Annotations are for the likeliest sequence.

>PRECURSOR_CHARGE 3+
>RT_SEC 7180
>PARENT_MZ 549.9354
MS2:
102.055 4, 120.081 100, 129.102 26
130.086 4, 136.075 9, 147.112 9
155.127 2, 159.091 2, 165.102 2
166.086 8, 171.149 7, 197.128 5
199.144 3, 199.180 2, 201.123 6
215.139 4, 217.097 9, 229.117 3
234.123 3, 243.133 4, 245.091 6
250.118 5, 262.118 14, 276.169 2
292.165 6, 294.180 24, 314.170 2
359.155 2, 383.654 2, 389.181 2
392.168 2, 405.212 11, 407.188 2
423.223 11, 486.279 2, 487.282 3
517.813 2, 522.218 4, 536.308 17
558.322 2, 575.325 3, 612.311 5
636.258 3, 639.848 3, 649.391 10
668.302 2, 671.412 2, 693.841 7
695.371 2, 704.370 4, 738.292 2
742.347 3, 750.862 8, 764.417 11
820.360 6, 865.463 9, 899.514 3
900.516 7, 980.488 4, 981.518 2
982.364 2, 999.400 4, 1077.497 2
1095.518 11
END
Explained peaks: 147.112 = y1+ +K, 294.180 = y2+ +F, 423.223 = y3+ +E, 536.308 = y4+ +I, 649.391 = y5+ +L, 764.417 = y6+ +D, 865.463 = y7+ +T, 980.488 = y8+ +N(deam), 1095.518 = y9+ +D, 612.311 = y10++ +K, 693.841 = y11++ +Y, 750.862 = y12++ +N, 262.118 = b2+ +FN, 668.302 = b5+ +YKD, 392.168 = b6++ +N(deam), 999.400 = b8+ +TD, 129.102 = y1-H2O+, 130.086 = y1-NH3+, 276.169 = y2-H2O+, 405.212 = y3-H2O+, 245.091 = b2-NH3+, 383.654 = b6-NH3++, 234.123 = a2+, 201.123 = internal-DL-CO, 215.139 = internal-IE-CO, 229.117 = internal-DL, 243.133 = internal-IE, 292.165 = internal-YK, 359.155 = internal-KDN(deam), 407.188 = internal-YKD, 522.218 = internal-YKDN(deam), 102.055 = imm. E, 120.081 = imm. F, 136.075 = imm. Y
Candidate: FNYKDN(deam)TDLIEFK
Confidence: 0.99
Modifications: deamidation on N6
Error: +0.9 ppm
Bonds covered: 12 of 12
From protein: Arylamine N-acetyltransferase 1 (NAT1, P18440)
Protein positions: 244-256
Species: Homo sapiens
Order not shown by the fragments: none

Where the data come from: The sample analysed here came from Homo sapiens. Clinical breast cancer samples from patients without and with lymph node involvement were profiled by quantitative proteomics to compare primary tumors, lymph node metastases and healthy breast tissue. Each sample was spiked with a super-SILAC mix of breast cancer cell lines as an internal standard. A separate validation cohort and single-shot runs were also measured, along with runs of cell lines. The digestion used trypsin. Fragmentation technique: HCD.